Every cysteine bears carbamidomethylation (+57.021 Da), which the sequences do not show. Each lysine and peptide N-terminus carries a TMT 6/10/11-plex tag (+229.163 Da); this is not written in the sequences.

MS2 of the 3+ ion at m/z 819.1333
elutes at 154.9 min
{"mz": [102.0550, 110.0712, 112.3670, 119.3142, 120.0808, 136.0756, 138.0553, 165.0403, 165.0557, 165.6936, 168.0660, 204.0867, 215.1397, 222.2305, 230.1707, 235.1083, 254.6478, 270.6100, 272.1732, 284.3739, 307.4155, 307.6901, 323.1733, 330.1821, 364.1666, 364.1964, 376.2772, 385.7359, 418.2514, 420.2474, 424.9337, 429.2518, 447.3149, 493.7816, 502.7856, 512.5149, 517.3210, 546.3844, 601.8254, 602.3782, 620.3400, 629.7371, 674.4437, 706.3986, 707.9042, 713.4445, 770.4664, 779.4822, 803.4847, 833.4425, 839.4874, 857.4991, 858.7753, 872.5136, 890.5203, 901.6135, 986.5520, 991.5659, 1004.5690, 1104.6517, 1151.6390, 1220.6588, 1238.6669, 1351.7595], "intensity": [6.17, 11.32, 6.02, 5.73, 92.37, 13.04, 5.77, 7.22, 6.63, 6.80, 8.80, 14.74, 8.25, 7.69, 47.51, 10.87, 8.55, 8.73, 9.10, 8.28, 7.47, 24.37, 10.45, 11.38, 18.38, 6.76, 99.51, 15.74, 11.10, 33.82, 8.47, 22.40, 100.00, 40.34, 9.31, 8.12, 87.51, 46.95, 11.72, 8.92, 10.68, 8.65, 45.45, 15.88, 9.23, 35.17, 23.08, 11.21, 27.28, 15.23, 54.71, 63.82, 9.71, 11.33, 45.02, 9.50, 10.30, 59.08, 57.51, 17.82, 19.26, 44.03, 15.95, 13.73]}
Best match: TSVPVGSFFSLLTSEQVAK
Confidence: 0.99
Elemental formula: C107[13C]8H185N23[15N]2O33
Calculated mass: 2454.3776 Da
Share of listed intensity explained: 70%
Measured neutral mass: 2454.378 Da
Peak assignments:
* 102.06 = immonium E
* 120.08 = immonium F
* 215.14 = LT internal
* 230.17 = cleaved tag
* 235.11 = SF internal
* 376.28 = y(1)
* 418.25 = b(2)
* 447.31 = y(2)
* 517.32 = b(3)
* 546.38 = y(3)
* 674.44 = y(4)
* 713.44 = b(5)
* 770.47 = b(6)
* 803.48 = y(5)
* 839.49 = b(7)-H2O
* 857.50 = b(7)
* 872.51 = y(6)-H2O
* 890.52 = y(6)
* 986.55 = b(8)-H2O
* 991.57 = y(7)
* 1004.57 = b(8)
* 1104.65 = y(8)
* 1151.64 = b(9)
* 1220.66 = b(10)-H2O
* 1238.67 = b(10)
* 1351.76 = b(11)

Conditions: Species of origin: Felis catus. Recorded for this sample: material: kidney medulla. Proteins were proteolysed with trypsin. The experiment used Orbitrap Fusion Lumos as its mass spectrometer.